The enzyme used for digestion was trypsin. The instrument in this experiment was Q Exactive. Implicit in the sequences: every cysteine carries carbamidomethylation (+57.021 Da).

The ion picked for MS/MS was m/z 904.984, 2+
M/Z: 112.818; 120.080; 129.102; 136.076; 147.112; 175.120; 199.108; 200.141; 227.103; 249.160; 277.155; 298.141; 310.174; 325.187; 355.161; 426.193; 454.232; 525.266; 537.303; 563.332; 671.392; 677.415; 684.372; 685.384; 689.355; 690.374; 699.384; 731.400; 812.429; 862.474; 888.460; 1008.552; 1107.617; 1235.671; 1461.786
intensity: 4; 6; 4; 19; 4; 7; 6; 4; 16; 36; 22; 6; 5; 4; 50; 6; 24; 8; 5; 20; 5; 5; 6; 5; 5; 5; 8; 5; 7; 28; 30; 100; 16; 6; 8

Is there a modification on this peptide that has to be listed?
The answer is no.

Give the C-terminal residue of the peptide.
Lysine, K.

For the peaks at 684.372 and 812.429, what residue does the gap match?
Gap: 128.057 | Match: glutamine (Q) | Residue mass: 128.059

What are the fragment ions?
120.080	immonium F
129.102	y1-H2O
136.076	immonium Y
147.112	y1
199.108	int PE-CO
227.103	int PE
249.160	a2
277.155	b2
298.141	int APE
310.174	y2
325.187	int QVP
355.161	int PEQ
454.232	int PEQV
537.303	y5
684.372	y6
731.400	y13^2
812.429	y7
1008.552	y9
1107.617	y10
1235.671	y11
1461.786	y13

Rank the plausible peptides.
YIAPEQVPVQFGGLYK [0.99]